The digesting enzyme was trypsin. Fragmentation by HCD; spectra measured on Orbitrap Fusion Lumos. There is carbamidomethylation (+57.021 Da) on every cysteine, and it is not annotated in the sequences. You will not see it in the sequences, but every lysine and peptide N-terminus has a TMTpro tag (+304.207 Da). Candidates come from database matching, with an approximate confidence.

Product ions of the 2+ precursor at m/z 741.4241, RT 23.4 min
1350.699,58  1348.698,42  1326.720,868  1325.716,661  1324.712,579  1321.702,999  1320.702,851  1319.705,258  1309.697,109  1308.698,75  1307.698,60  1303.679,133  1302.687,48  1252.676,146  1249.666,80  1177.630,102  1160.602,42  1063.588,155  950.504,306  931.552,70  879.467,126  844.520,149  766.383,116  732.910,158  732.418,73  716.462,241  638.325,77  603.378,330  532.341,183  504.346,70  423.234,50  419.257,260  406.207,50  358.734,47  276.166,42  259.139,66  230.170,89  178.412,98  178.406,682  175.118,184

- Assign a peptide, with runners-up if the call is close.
  NIAIQSQFTR
Chance of being right: 0.99

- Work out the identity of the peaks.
  - 175.118: y1
- 276.166: y2
- 423.234: y3
- 638.325: y5
- 766.383: y6
- 879.467: y7
- 950.504: y8
- 1063.588: y9
- 419.257: b1
- 532.341: b2
- 603.378: b3
- 716.462: b4
- 844.520: b5
- 931.552: b6
- 259.139: y2-NH3
- 406.207: y3-NH3
- 504.346: a2
- 732.418: prec-H2O++
- 732.910: prec-NH3++

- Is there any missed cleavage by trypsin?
  Missed sites: 0.

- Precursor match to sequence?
  Since the calculated m/z is 741.4234, the error works out to +0.9 ppm.

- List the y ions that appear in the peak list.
  y1, y2, y3, y5, y6, y7, y8 and y9.